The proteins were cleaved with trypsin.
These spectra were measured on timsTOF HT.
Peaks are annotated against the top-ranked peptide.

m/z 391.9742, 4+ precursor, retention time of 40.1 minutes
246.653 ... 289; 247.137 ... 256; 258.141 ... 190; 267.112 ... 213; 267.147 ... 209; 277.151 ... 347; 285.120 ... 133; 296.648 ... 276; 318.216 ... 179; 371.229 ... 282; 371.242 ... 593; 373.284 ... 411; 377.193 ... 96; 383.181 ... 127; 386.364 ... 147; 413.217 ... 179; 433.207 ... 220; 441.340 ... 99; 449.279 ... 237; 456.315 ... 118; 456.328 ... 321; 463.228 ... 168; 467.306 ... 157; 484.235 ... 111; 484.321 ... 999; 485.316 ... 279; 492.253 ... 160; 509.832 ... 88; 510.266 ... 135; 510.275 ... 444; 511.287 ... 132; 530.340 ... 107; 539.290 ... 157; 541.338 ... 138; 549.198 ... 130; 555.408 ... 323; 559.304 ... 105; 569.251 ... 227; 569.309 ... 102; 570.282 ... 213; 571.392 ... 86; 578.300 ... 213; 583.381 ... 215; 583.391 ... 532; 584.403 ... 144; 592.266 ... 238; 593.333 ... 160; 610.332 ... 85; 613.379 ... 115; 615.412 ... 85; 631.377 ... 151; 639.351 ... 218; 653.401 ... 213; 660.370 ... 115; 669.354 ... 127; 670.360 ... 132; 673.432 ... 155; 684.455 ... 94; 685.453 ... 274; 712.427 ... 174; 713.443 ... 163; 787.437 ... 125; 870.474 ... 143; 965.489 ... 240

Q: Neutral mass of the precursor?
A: (m/z − 1.00728) × 4 = 1563.868 Da.

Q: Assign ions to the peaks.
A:
258.141,y2-H2O
371.242,b3
413.217,y3
456.328,a4
463.228,VPHE internal
467.306,b4-NH3
484.321,b4
492.253,y4-H2O
510.266,y4
583.391,b5
712.427,b6
965.489,y8-NH3

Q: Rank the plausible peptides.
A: TRLLVEPFVPHEK
Confidence: high

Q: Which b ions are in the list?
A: b3, b4, b5 and b6.

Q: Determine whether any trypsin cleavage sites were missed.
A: 1 missed, following R2.